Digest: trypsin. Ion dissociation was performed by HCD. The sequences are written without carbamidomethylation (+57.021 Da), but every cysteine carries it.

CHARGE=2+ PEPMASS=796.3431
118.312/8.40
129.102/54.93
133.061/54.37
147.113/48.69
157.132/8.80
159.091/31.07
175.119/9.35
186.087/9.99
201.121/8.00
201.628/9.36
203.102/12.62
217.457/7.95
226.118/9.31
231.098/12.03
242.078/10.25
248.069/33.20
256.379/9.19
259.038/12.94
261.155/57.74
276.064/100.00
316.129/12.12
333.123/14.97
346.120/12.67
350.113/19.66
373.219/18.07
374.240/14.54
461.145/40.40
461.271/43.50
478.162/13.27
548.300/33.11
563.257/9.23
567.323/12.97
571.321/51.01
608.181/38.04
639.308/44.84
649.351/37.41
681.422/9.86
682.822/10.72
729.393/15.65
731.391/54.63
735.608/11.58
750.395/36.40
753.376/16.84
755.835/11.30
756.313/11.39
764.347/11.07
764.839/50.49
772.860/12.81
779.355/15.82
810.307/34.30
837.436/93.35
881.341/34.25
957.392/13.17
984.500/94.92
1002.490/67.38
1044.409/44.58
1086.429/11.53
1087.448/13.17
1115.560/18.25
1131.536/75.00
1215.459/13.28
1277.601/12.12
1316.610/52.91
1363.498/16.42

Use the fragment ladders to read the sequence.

With m/z 796.3431 and charge 2+, the precursor has a neutral mass of 1590.672 Da.

y fragments, read from the C-terminus, starting with one water and one proton (19.018):
y1 147.113: +128.095 = K
y2 261.155: +114.042 = N
y3 374.240: +113.085 = L/I
y4 461.271: +87.031 = S
y5 548.300: +87.029 = S
y6 649.351: +101.051 = T
y7 750.395: +101.044 = T
y8 837.436: +87.041 = S
y9 984.500: +147.064 = F
y10 1131.536: +147.036 = M(+15.99)
y12 1316.610: +185.074 = a gap that fits A + N, or G + Q (order open)
Remainder from the last y ion to MH+: 275.07 = a gap that fits C(+57.02) + D (order open)

b ladder, read from the N-terminal end, beginning with a proton (1.007):
b2 276.064: +275.057 = a gap that fits C(+57.02) + D (order open)
b4 461.145: +185.081 = a gap that fits A + N, or G + Q (order open)
b5 608.181: +147.036 = M(+15.99)

Together the steps give (275.057 Da)(185.081 Da)M(ox)FSTTSSLNK, with each open stretch written as its mass. Leu and Ile weigh the same, so both are written L.

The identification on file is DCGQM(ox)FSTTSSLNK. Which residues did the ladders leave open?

- DC(cam): calculated 275.058, observed 275.057
- GQ: calculated 185.080, observed 185.081
Its calculated mass is 1590.665 Da, and the precursor gives 1590.672.

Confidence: 0.99
Peak assignments: b2 276.064, y9 984.500, y8 837.436, y10 1131.536, y2 261.155, y1-H2O 129.102, y12 1316.610, y1 147.113, y4 461.271, b4 461.145, b5 608.181, y6 649.351, y7 750.395, a2 248.069, y5 548.300, int GQM(ox) 333.123, y3 374.240, int CGQ 346.120, int TT 203.102, int GQ 186.087, int SL 201.121